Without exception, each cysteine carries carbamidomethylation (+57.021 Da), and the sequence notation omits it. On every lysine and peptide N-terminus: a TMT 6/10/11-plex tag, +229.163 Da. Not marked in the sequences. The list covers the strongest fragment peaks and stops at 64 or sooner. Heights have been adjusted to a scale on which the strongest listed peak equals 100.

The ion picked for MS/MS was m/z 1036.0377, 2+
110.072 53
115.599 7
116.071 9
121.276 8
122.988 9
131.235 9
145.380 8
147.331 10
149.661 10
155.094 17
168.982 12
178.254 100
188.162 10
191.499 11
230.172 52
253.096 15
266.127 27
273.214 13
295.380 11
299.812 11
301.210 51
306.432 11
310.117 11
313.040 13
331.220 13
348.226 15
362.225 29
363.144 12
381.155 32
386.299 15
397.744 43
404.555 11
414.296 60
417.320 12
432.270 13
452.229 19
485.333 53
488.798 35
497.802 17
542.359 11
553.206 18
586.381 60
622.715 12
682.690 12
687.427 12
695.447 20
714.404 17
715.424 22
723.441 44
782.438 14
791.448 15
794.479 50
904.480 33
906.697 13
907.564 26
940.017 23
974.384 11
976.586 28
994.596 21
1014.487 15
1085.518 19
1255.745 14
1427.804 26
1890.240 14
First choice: ALATHALSIFGDH(ox)QDVM
Estimated confidence: favoured, 70%
Alternatives: ALATHALSIFGDHQDVM(ox) [outside chance, 30%]
Organism: Desulfitobacterium hafniense
Neutral mass: 2070.061 Da
Fragment assignments for the first candidate: immonium H 110.072, intact tag 230.172, a1 273.214, b1 301.210, a2 386.299, b2 414.296, b3 485.333, b8-H2O^2 488.798, b8^2 497.802, b4 586.381, a5 695.447, b5 723.441, b6 794.479, b7 907.564, b8-H2O 976.586, b8 994.596

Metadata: Species: Desulfitobacterium hafniense DCB-2. Sample conditions: strain: DCB-2; material: cells; extract: OFF-Gel peptide fraction; fraction: 04. Cleavage enzyme: trypsin. MS2 spectra: HCD, acquired on Orbitrap Fusion Lumos.